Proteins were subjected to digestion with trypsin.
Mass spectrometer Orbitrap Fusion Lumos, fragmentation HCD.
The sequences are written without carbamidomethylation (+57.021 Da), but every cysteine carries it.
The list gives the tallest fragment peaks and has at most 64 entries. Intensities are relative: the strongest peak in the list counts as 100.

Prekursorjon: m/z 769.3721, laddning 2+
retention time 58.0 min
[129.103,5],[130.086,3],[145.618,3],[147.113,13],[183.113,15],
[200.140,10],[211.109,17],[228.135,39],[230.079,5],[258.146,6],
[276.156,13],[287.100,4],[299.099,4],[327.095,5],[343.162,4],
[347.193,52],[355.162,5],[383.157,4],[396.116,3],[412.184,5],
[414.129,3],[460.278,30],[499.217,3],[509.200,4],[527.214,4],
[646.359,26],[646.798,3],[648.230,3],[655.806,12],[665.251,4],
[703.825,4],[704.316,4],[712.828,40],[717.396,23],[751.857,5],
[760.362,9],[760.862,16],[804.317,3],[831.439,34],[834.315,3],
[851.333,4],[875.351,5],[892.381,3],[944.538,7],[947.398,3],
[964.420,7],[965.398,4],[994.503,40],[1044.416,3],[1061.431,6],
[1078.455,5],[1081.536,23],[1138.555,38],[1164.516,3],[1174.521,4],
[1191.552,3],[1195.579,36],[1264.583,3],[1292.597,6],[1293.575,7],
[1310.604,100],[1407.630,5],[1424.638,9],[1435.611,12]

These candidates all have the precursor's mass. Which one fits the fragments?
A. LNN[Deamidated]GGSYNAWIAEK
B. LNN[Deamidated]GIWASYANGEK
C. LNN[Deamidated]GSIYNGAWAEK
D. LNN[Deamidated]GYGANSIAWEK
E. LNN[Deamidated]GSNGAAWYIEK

Result: A, LNN[Deamidated]GGSYNAWIAEK.

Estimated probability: 0.99
Marked peaks: 147.113 = y1, 276.156 = y2, 347.193 = y3, 460.278 = y4, 646.359 = y5, 717.396 = y6, 831.439 = y7, 994.503 = y8, 1081.536 = y9, 1138.555 = y10, 1195.579 = y11, 1310.604 = y12, 655.806 = y12(2+), 1424.638 = y13, 712.828 = y13(2+), 228.135 = b2, 343.162 = b3, 892.381 = b9, 1078.455 = b10, 1191.552 = b11, 129.103 = y1-H2O, 130.086 = y1-NH3, 258.146 = y2-H2O, 1292.597 = y12-H2O, 1293.575 = y12-NH3, 646.798 = y12-H2O(2+), 1407.630 = y13-NH3, 703.825 = y13-H2O(2+), 704.316 = y13-NH3(2+), 211.109 = b2-NH3, 383.157 = b4-NH3, 527.214 = b6-NH3, 804.317 = b8-NH3, 875.351 = b9-NH3, 1061.431 = b10-NH3, 1174.521 = b11-NH3, 200.140 = a2, 760.362 = p-H2O(2+), 760.862 = p-NH3(2+), 230.079 = int. NN[Deamidated], 287.100 = int. NN[Deamidated]G